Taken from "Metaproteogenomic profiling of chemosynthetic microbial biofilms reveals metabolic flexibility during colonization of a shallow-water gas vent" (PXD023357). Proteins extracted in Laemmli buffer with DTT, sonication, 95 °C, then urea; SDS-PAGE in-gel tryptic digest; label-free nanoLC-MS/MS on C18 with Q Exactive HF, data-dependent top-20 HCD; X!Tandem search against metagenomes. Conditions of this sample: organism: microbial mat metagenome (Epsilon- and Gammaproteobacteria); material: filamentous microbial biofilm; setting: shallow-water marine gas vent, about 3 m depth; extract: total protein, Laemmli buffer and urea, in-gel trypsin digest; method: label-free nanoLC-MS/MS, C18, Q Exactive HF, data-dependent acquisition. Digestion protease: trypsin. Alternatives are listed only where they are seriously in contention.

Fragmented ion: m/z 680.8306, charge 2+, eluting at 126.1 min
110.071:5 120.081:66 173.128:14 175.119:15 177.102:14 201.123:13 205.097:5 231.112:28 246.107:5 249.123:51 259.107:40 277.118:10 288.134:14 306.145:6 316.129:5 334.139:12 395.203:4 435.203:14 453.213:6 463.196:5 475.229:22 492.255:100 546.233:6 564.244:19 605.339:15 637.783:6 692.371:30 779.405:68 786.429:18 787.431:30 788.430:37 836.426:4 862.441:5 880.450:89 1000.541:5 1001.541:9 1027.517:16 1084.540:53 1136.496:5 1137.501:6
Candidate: EFGFTSSIPGYR
Confidence: confident
Also possible: nothing close
Mods: none
Chemical formula: C63H89N15O19
Precursor error: +0.5 ppm
Explained intensity: 78%
Bond coverage: 9 of 11
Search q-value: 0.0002
Measured neutral mass: 1359.647 Da
Order not fixed by the main ion series: E1-F2, G10-Y11
Assignments: 120.081 -> F immonium | 173.128 -> int SI-CO | 175.119 -> y1 | 177.102 -> int FG-CO | 201.123 -> int SI | 205.097 -> int FG | 249.123 -> a2 | 259.107 -> b2-H2O | 277.118 -> b2 | 306.145 -> a3 | 316.129 -> b3-H2O | 334.139 -> b3 | 395.203 -> y3 | 453.213 -> int FGFT | 463.196 -> b4-H2O | 475.229 -> y4-NH3 | 492.255 -> y4 | 564.244 -> b5-H2O | 605.339 -> y5 | 692.371 -> y6 | 779.405 -> y7 | 862.441 -> y8-H2O | 880.450 -> y8 | 1027.517 -> y9 | 1084.540 -> y10